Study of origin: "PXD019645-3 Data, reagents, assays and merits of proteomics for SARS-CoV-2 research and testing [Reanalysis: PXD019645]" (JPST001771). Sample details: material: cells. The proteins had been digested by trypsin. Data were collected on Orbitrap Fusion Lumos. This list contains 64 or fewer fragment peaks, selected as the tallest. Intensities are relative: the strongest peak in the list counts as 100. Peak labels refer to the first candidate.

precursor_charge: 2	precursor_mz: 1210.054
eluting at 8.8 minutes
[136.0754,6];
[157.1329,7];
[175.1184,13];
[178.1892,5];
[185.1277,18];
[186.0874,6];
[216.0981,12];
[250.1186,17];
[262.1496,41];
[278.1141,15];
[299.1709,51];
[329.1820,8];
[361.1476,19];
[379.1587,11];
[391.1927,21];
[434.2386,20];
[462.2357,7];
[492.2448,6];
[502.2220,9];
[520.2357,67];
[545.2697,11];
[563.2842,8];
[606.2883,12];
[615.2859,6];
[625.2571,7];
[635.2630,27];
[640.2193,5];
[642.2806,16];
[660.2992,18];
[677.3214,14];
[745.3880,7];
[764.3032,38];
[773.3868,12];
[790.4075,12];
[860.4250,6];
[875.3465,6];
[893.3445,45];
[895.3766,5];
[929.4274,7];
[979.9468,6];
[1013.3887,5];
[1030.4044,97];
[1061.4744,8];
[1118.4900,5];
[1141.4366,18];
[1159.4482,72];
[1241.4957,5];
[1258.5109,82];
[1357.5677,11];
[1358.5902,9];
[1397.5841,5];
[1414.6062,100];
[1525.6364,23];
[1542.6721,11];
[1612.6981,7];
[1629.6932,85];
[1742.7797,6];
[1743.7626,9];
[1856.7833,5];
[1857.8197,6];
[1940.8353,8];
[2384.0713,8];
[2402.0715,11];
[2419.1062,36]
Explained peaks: 175.1184 y1 +R | 262.1496 y2 +S | 391.1927 y3 +E | 520.2357 y4 +E | 635.2630 y5 +D | 764.3032 y6 +E | 893.3445 y7 +E | 1030.4044 y8 +H | 1159.4482 y9 +E | 1258.5109 y10 +V | 1414.6062 y12 +GV | 1542.6721 y13 +Q | 1629.6932 y14 +S | 1742.7797 y15 +L | 185.1277 b2 +LA | 299.1709 b3 +N | 462.2357 b4 +Y | 563.2842 b5 +T | 677.3214 b6 +N | 790.4075 b7 +L | 502.2220 y4-H2O | 1013.3887 y8-NH3 | 1141.4366 y9-H2O | 1241.4957 y10-NH3 | 1397.5841 y12-NH3 | 1525.6364 y13-NH3 | 1940.8353 y17-NH3 | 545.2697 b5-H2O | 660.2992 b6-NH3 | 773.3868 b7-NH3 | 157.1329 a2 | 434.2386 a4 | 2419.1062 precursor | 186.0874 internal-AN | 216.0981 internal-TN | 250.1186 internal-NY-CO | 278.1141 internal-NY | 329.1820 internal-TNL | 361.1476 internal-NYT-H2O | 379.1587 internal-NYT | 492.2448 internal-YTNL | 136.0754 immonium Y
Call: LANYTNLSQGVVEHEEDEESR 0.99
Modified residues: none
Explained intensity: 87%
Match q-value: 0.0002
Neutral mass: 2418.093 Da
Stretches of unproven order: L1-A2, G10-V11